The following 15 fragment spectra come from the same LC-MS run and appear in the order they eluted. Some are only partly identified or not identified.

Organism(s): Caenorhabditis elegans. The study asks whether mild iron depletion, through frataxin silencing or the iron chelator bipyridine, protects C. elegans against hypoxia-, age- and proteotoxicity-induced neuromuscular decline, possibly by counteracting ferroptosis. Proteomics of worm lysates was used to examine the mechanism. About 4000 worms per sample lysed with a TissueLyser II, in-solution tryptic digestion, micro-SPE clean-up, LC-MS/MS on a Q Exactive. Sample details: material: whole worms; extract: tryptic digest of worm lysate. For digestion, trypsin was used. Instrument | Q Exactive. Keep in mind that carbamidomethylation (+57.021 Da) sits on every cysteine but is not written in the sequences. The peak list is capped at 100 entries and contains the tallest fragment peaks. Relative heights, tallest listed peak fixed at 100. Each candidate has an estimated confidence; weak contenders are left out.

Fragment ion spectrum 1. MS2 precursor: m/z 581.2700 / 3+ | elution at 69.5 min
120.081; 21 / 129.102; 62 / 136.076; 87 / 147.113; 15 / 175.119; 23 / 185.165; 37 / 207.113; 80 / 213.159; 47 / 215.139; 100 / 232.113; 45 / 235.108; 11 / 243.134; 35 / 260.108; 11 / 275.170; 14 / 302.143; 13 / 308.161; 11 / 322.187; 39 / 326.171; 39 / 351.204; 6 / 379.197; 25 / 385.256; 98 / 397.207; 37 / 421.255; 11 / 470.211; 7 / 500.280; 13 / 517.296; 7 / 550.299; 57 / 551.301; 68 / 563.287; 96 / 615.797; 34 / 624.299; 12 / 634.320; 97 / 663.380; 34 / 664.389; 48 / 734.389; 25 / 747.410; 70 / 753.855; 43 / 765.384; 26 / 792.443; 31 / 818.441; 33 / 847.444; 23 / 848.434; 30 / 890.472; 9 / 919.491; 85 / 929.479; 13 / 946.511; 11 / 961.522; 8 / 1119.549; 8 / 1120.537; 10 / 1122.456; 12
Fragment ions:
* 175.119 = y1
* 385.256 = y3
* 500.280 = y4
* 308.161 = y5++
* 890.472 = y7
* 1119.549 = y9
* 624.299 = y10++
* 753.855 = y12++
* 235.108 = b2
* 615.797 = y10-NH3++
* 207.113 = a2
* 326.171 = internal-DPI
* 120.081 = F immonium
* 136.076 = Y immonium
Hits:
1) AYCVQNDFKDDPIR via the M+1 peak (confidence 98%)
Elemental formula: C75H113N21O25S
Order not shown by the fragments: A1-Y2, C3-V4, N6-D7, F8-K9, P12-I13

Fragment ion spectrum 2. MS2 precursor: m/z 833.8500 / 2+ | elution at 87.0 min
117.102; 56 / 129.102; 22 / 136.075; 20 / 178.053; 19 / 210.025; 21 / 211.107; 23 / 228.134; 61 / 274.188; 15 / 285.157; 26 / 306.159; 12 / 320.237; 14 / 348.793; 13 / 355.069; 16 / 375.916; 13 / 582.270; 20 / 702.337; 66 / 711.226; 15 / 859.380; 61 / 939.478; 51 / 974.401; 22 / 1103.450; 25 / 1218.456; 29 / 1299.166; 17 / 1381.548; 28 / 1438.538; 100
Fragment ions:
* 306.159 = y2
* 582.270 = y4
* 859.380 = y6
* 974.401 = y7
* 1103.450 = y8
* 1218.456 = y9
* 1381.548 = y10
* 1438.538 = y11
* 228.134 = b2
* 285.157 = b3
* 211.107 = b2-NH3
* 136.075 = Y immonium
Hits:
1) VQGYDEDNYEFMR via the M+1 peak (confidence 99%)
Elemental formula: C72H100N18O26S
Order not shown by the fragments: V1-Q2, N8-Y9, E10-F11, M12-R13

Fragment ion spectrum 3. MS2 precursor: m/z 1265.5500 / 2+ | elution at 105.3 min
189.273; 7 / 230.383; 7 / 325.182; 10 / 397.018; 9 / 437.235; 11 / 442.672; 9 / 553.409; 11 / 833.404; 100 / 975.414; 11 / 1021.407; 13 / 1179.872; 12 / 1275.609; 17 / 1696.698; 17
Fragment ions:
* 833.404 = y7
* 1275.609 = b11
* 1696.698 = b14
* 975.414 = y8-H2O
Hits:
1) VDDQYGDRNLVCTCPPIESYQ via the M+1 peak (confidence 60%)

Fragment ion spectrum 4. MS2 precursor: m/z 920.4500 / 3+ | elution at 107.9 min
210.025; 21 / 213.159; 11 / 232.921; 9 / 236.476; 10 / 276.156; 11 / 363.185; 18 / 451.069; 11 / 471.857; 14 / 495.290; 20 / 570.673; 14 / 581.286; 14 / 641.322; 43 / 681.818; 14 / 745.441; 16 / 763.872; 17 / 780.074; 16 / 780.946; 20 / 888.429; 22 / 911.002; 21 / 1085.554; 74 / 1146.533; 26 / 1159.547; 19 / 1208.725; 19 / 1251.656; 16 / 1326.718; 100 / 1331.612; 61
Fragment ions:
* 276.156 = y2
* 641.322 = y5
* 1146.533 = y9
* 1331.612 = y11
* 213.159 = b2
* 1085.554 = y20-H2O++
Hits:
1) VINEDKLASEAGSLNACTMIEHVEK via the M+1 peak (confidence 50%)
2) VIN(+0.98)EDKLASEAGSLNACTMIEHVEK (confidence 10%)

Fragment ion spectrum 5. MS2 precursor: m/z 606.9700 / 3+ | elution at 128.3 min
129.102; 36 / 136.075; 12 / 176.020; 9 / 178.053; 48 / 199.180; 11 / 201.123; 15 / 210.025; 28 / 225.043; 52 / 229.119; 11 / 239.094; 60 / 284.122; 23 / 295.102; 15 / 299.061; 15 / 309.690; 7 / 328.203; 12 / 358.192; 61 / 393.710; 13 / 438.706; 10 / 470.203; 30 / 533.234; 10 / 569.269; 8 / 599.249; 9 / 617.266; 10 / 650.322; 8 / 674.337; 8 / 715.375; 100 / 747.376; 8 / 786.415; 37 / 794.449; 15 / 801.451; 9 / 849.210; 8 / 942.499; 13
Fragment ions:
* 715.375 = y6
* 358.192 = y6++
* 786.415 = y7
* 393.710 = y7++
* 942.499 = y9
* 533.234 = b4
* 129.102 = y1-H2O
* 284.122 = internal-PGE
* 470.203 = internal-PGEW
* 569.269 = internal-PGEWV
Hits:
1) QQEFTIEGVAPGEWVK via the M+1 peak (confidence 80%)
2) Q(+0.98)QEFTIEGVAPGEWVK (confidence 5%)

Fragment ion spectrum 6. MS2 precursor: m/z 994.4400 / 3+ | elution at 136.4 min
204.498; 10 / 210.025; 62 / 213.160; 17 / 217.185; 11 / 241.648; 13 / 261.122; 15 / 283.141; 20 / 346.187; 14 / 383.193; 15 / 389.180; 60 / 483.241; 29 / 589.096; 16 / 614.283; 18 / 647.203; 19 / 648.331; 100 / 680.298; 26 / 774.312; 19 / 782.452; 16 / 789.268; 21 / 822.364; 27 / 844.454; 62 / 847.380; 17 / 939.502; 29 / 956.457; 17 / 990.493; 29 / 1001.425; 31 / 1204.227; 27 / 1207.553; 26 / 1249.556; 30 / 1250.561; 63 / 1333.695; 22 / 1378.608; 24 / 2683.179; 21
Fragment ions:
* 346.187 = y3
* 483.241 = y4
* 614.283 = y5
* 774.312 = y6
* 1001.425 = y8
* 1249.556 = y10
* 1378.608 = y11
* 847.380 = y14++
Hits:
1) NPGQTADMLTVCN(+0.98)SLETFNLCMHGNR (confidence 45%)
2) NPGQTADMLTVCNSLETFNLCMHGNR via the M+1 peak (confidence 20%)
3) N(+0.98)PGQTADMLTVCNSLETFNLCMHGNR (confidence 15%)
4) NPGQ(+0.98)TADMLTVCNSLETFNLCMHGNR (confidence 5%)

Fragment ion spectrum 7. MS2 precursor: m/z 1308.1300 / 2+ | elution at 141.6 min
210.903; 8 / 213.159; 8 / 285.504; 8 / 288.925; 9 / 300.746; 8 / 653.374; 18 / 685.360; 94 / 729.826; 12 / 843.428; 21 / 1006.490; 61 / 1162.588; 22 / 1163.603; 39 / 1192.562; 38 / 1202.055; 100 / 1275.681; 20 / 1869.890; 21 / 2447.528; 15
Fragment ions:
* 685.360 = y6
* 843.428 = y8
* 1006.490 = y9
* 1162.588 = y11
* 1275.681 = y12
* 1869.890 = y17
* 1202.055 = y22++
* 213.159 = b2
Hits:
1) LVPGTN(+0.98)YSMFNDLGVYGTPGQVER (confidence 70%)
2) LVPGTNYSMFNDLGVYGTPGQVER via the M+1 peak (confidence 15%)

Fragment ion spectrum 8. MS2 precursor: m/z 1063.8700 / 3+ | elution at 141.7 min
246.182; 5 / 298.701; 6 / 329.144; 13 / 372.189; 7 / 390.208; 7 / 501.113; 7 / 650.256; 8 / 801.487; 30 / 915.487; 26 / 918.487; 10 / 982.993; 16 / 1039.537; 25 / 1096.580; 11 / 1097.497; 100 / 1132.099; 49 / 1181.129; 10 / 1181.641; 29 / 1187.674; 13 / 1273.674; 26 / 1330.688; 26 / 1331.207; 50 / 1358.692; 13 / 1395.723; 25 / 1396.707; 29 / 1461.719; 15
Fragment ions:
* 246.182 = y2
* 801.487 = y7
* 1187.674 = y11
* 918.487 = y16++
* 982.993 = y17++
* 1039.537 = y18++
* 1181.129 = y21++
* 1273.674 = y23++
* 1331.207 = y24++
* 1395.723 = y25++
* 329.144 = b4
Hits:
1) AAEGAEN(+0.98)GQVAIIEYRDVDGTEVPTLMLVK (confidence 35%)

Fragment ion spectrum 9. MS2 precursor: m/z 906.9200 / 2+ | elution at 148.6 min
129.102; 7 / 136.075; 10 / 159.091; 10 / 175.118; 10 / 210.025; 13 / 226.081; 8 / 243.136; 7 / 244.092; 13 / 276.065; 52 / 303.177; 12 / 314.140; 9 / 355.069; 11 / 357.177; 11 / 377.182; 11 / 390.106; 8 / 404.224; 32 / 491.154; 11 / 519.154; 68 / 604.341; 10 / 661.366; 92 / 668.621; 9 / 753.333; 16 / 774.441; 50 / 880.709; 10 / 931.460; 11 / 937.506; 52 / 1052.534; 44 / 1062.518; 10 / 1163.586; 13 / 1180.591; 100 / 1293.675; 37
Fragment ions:
* 175.118 = y1
* 303.177 = y3
* 404.224 = y4
* 604.341 = y6
* 661.366 = y7
* 774.441 = y8
* 937.506 = y9
* 1052.534 = y10
* 1180.591 = y11
* 1293.675 = y12
* 276.065 = b2
* 390.106 = b3
* 519.154 = b4
* 491.154 = a4
* 226.081 = internal-NE-H2O
* 244.092 = internal-NE
* 357.177 = internal-NEI
* 136.075 = Y immonium
Hits:
1) DCNEIQDYLGSLTGAR via the M+1 peak (confidence 99%)
Elemental formula: C74H118N22O29S
Order not shown by the fragments: D1-C2, S11-L12, G14-A15

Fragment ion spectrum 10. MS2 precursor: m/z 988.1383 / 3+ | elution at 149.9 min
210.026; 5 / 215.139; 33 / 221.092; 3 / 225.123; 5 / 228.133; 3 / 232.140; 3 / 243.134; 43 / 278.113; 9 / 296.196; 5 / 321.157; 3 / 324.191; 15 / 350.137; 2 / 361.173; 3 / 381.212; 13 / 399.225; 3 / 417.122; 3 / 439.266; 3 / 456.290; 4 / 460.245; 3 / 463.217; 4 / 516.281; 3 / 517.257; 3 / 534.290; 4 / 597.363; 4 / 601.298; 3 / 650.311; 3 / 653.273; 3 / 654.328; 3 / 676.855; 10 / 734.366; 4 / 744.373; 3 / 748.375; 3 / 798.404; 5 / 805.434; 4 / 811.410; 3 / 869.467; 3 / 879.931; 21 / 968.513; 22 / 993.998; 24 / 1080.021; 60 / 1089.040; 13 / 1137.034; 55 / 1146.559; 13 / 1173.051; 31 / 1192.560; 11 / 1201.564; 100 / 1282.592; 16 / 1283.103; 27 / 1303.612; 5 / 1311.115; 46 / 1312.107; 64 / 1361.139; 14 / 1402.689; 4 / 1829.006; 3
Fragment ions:
* 456.290 = y4
* 805.434 = y6
* 968.513 = y7
* 676.855 = y10++
* 734.366 = y11++
* 798.404 = y12++
* 879.931 = y13++
* 993.998 = y15++
* 1080.021 = y17++
* 1137.034 = y18++
* 1282.592 = y21++
* 1311.115 = y22++
* 243.134 = b2
* 399.225 = b4
* 439.266 = y4-NH3
* 1192.560 = y20-NH3++
* 225.123 = b2-H2O
* 324.191 = b3-H2O
* 381.212 = b4-H2O
* 601.298 = b6-H2O
* 215.139 = a2
* 221.092 = internal-GY
* 278.113 = internal-GYG
* 1283.103 = y21++ M+1
Hits:
1) ELVGYGANGDN(+0.98)IYQDRLDYWYPAIR (confidence 90%)
Elemental formula: C135H192N34O42
Mass error: -0.1 ppm
Order not shown by the fragments: E1-L2, Y5-A7, G9-D10, N11-I12, R16-D18, W20-Y21, P22-R25

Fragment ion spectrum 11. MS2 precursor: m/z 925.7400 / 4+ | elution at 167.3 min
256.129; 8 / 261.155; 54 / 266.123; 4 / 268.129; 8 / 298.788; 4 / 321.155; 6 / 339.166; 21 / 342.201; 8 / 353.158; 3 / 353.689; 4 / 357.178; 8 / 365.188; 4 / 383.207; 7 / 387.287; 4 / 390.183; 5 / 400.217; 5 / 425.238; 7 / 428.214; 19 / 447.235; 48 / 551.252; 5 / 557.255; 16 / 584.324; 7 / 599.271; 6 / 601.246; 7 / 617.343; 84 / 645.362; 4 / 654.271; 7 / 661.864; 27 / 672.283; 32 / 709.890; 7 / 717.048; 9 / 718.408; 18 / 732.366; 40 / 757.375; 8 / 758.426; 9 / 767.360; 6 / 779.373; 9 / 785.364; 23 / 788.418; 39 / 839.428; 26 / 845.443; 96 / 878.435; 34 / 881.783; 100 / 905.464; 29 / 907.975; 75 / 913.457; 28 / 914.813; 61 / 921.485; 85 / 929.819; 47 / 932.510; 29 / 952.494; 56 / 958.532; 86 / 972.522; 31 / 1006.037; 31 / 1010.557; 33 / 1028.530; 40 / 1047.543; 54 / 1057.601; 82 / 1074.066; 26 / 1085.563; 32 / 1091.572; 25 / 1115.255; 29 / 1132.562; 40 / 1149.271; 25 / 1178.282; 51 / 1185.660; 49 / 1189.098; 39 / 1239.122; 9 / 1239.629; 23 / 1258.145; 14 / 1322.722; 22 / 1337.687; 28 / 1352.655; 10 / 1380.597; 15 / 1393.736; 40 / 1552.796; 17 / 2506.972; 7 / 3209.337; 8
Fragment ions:
* 261.155 = y2
* 447.235 = y3
* 617.343 = y5
* 732.366 = y6
* 845.443 = y7
* 958.532 = y8
* 1057.601 = y9
* 1185.660 = y10
* 1322.722 = y11
* 661.864 = y11++
* 718.408 = y12++
* 1074.066 = y18++
* 1239.122 = y21++
* 1393.736 = y24++
* 256.129 = b3
* 357.178 = b4
* 428.214 = b5
* 557.255 = b6
* 672.283 = b7
* 785.364 = b8
* 913.457 = b9
* 1337.687 = b13
* 1552.796 = b15
* 1132.562 = b21++
* 1189.098 = b22++
* 584.324 = y10-H2O++
* 709.890 = y12-NH3++
* 339.166 = b4-H2O
* 654.271 = b7-H2O
* 767.360 = b8-H2O
* 1091.572 = b11-H2O
* 400.217 = a5
* 757.375 = a8
* 266.123 = internal-QH
* 342.201 = internal-ILD
* 353.158 = internal-SQH
* 425.238 = internal-PVLD
* 601.246 = internal-PSTAED
* 1239.629 = y21++ M+1
Hits:
1) APSTAEDLKPVLDSQHFVQAELHQVILDGLWNK via the M+1 peak (confidence 98%)
Elemental formula: C167H260N44O51
Order not shown by the fragments: A1-S3, P10-L12, S14-Q15, H16-E21, G29-L30, N32-K33

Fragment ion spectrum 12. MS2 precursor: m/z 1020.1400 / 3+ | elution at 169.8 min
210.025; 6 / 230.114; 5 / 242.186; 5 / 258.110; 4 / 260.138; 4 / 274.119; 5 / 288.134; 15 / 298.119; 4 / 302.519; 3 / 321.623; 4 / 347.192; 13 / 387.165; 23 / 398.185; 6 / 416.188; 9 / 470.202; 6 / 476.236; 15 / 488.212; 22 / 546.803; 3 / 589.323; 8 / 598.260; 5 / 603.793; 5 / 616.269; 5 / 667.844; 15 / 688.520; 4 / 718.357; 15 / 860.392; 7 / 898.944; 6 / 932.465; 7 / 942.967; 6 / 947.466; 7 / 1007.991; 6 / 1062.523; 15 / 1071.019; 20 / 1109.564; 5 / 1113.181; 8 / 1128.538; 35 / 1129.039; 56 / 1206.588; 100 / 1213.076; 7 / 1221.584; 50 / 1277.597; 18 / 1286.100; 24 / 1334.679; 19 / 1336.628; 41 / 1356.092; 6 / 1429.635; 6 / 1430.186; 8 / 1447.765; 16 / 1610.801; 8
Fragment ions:
* 347.192 = y3
* 476.236 = y4
* 589.323 = y5
* 718.357 = y6
* 1206.588 = y10
* 603.793 = y10++
* 1334.679 = y11
* 667.844 = y11++
* 1447.765 = y12
* 1610.801 = y13
* 898.944 = y14++
* 1071.019 = y17++
* 1128.538 = y18++
* 1221.584 = y19++
* 387.165 = b3
* 488.212 = b4
* 616.269 = b5
* 1356.092 = b21++
* 1062.523 = y17-NH3++
* 1213.076 = y19-NH3++
* 470.202 = b4-H2O
* 598.260 = b5-H2O
* 230.114 = internal-TQ
* 242.186 = internal-LK
* 258.110 = internal-QE
* 260.138 = internal-WT-CO
* 274.119 = internal-SW
* 288.134 = internal-WT
* 416.188 = internal-WTQ
* 1129.039 = y18++ M+1
Hits:
1) AEWTQWDQESWYLKPYLDEIEAEK via the M+1 peak (confidence 75%)
2) AEWTQ(+0.98)WDQESWYLKPYLDEIEAEK (confidence 10%)

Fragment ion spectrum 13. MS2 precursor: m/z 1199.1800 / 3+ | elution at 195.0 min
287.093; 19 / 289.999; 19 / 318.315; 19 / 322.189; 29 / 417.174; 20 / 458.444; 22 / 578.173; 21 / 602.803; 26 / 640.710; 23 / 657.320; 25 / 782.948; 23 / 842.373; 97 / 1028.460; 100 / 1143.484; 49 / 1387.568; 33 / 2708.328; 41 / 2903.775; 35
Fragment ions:
* 322.189 = y2
* 842.373 = y7
* 1028.460 = y8
* 1143.484 = y9
* 1387.568 = y11
Hits:
1) MLGWGVDNGTPYWLCANSWN(+0.98)EDWGENGYFR (confidence 35%)
2) MLGWGVDN(+0.98)GTPYWLCANSWNEDWGENGYFR (confidence 15%)
3) MLGWGVDNGTPYWLCANSWNEDWGENGYFR via the M+1 peak (confidence 10%)

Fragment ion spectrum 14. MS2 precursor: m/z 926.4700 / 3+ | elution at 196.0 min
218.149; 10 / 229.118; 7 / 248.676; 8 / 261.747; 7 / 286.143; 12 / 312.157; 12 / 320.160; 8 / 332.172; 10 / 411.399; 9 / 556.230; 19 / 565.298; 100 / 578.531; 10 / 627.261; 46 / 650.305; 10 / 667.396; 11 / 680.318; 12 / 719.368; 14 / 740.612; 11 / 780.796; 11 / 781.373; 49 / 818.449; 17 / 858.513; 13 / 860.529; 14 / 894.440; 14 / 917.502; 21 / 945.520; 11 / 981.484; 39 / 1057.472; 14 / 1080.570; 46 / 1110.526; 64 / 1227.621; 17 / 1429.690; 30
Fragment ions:
* 218.149 = y2
* 565.298 = y5
* 680.318 = y6
* 781.373 = y7
* 894.440 = y8
* 981.484 = y9
* 1110.526 = y10
* 1429.690 = y13
* 229.118 = internal-VE
* 320.160 = internal-VGY
Hits:
1) SVVGEIVFQTGMVGYVESLTDPSYAK via the M+1 peak (confidence 85%)
Elemental formula: C125H194N28O41S
Order not shown by the fragments: S1-V13, G14-V16, P22-Y24, A25-K26

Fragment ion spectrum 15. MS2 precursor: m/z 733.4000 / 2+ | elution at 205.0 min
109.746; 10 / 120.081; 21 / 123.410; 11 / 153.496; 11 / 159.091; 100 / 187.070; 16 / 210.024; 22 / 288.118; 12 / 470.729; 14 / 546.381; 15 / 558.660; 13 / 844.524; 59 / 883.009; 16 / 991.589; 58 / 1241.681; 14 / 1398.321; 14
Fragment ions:
* 844.524 = y7
* 991.589 = y8
* 187.070 = b2
* 288.118 = b3
* 120.081 = F immonium
* 159.091 = W immonium
Hits:
1) DATWFWLVSIVK via the M+1 peak (confidence 85%)
Elemental formula: C73H105N15O17
Order not shown by the fragments: D1-A2, W6-K12